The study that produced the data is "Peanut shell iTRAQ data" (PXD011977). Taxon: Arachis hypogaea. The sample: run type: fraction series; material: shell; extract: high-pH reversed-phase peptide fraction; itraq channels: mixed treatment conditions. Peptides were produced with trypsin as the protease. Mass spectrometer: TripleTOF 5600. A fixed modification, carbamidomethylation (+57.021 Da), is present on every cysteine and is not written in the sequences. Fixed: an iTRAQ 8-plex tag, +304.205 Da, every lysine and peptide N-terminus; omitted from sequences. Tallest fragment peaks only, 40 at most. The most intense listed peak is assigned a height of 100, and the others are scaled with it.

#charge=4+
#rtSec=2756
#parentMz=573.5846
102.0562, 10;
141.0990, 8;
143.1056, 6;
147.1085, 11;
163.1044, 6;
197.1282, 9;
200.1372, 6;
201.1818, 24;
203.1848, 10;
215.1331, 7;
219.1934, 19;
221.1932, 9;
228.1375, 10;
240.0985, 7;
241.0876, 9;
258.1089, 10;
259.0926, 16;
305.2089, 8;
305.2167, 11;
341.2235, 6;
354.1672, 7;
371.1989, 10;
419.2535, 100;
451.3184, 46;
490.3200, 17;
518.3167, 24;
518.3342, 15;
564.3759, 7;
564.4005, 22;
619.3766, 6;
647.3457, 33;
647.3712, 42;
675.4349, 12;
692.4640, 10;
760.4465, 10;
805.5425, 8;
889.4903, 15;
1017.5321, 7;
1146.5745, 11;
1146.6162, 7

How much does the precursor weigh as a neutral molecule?
Mass (neutral) 2290.309 Da, computed as (m/z − 1.00728) × 4.

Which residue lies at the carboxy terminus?
Lysine [K].

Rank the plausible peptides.
NVELEQELNLLQLK
Reliability: 0.99
Other possibilities: none found

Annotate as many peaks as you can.
419.2535 b1
451.3184 y1
647.3712 b3
518.3167 b2
564.4005 y2
490.3200 a2
889.4903 b5
675.4349 y3-NH3
1146.5745 b7
692.4640 y3
760.4465 b4
258.1089 internal-EQ
102.0562 imm. E
305.2089 whole tag
805.5425 y4
240.0985 internal-EQ-H2O
1017.5321 b6
619.3766 a3

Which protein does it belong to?
WIT1/2 N-terminal helical bundle domain-containing protein (Ahy_A03g016214, A0A445E2K3), residues 501 to 514 (other genes whose proteins hold it: 1).

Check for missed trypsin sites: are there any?
None were missed.

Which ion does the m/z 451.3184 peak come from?
The identity of the m/z 451.3184 peak is y1: the last residue (K), charge 1+.